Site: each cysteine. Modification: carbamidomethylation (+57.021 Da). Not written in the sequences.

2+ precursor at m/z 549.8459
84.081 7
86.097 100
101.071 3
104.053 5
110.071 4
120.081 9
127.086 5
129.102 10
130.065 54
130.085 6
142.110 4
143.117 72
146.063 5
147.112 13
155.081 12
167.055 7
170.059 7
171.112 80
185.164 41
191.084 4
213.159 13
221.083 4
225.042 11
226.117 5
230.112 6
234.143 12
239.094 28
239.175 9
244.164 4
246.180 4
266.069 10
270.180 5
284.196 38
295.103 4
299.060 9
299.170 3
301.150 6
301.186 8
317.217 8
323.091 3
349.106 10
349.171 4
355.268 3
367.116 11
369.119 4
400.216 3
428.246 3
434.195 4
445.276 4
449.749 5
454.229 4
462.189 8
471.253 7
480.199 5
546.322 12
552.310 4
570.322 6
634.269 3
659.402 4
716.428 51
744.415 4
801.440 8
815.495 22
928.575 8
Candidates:
#1 AVLVGLTQAVK (prob. 99%)
Mods: none; Calculated mass: 1097.6808 Da; Mass error: -3.3 ppm; Share of listed intensity explained: 63%; Bonds covered: 9 of 10; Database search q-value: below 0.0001; Organism: Nitrospira moscoviensis; Neutral mass: 1097.677 Da; Order taken from the database: A1-V2
Interpreted peaks:
  147.11 y1
  246.18 y2
  317.22 y3
  445.28 y4
  546.32 y5
  659.40 y6
  716.43 y7
  815.50 y8
  928.58 y9
  171.11 b2
  284.20 b3
  129.10 y1-H2O
  130.09 y1-NH3
  428.25 y4-NH3
  143.12 a2
  185.16 internal-VL-CO
  213.16 internal-VL
  230.11 internal-TQ
  270.18 internal-LVG
  299.17 internal-QAV
  301.15 internal-TQA
  400.22 internal-GLTQ
  84.08 K-NH3 immonium
  86.10 L/I immonium
  101.07 Q immonium

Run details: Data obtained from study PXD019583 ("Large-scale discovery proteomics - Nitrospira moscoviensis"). In terms of species, the sample is from Nitrospira moscoviensis. Recorded for this sample: run type: fraction series; strain: M-1; genome: NZ_CP011801.1; material: cells; medium: NOB mineral salts medium with nitrite; setting: membrane bioreactor, steady state; extract: soluble protein fraction, high pH reversed-phase fractionated; fraction: high pH fraction 6. enzyme=trypsin. Spectrometer: Q Exactive.